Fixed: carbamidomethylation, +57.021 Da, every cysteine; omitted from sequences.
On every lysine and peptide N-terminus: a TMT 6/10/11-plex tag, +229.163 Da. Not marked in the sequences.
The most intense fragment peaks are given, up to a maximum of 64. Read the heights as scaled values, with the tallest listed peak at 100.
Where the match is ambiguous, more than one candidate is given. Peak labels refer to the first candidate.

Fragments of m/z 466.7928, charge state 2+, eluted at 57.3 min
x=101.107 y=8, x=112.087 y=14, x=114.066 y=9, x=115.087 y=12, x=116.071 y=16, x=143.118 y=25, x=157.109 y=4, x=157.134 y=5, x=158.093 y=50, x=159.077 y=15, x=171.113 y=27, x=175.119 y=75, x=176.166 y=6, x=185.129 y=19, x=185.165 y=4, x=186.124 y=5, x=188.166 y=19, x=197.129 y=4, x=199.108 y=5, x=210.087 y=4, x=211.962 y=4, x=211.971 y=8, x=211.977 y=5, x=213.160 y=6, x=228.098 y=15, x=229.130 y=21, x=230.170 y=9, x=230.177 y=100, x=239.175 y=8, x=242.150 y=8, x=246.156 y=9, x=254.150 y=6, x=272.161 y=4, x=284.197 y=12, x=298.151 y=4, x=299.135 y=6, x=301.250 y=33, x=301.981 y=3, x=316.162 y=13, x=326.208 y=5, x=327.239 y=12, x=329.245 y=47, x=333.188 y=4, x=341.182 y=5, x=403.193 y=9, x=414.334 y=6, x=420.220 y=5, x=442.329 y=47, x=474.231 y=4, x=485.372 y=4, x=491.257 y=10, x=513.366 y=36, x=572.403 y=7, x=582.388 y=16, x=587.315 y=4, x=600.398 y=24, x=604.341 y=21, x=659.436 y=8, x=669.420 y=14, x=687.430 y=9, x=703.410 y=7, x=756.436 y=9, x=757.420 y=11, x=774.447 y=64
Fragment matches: 175.119 = y1+, 246.156 = y2+, 333.188 = y3+, 420.220 = y4+, 491.257 = y5+, 604.341 = y6+, 600.398 = b4+, 687.430 = b5+, 157.109 = y1-H2O+, 158.093 = y1-NH3+, 229.130 = y2-NH3+, 316.162 = y3-NH3+, 403.193 = y4-NH3+, 474.231 = y5-NH3+, 587.315 = y6-NH3+, 582.388 = b4-H2O+, 669.420 = b5-H2O+, 157.134 = int LA-CO, 159.077 = int AS, 185.129 = int LA, 254.150 = int LAS-H2O, 272.161 = int LAS, 112.087 = Imm-R-NH3, 230.170 = cleaved tag
Putative peptide: VLASSAR
Est. probability: 90%
Calculated monoisotopic mass: 931.5654 Da
Error: +6.1 ppm
Explained intensity: 37%
Bonds covered: 6 of 6
Species: Bos taurus
Order not fixed by the main ion series: none

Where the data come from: The sample is from Drosophila melanogaster. Sample details: material: whole embryos; time: 3-5 h after egg laying (post-MZT); extract: iPOND streptavidin pull-down of EdU-labelled nascent chromatin; multiplexed conditions: EdU pulse and thymidine chase replicates. Enzymatic digestion was performed using trypsin. These are HCD spectra.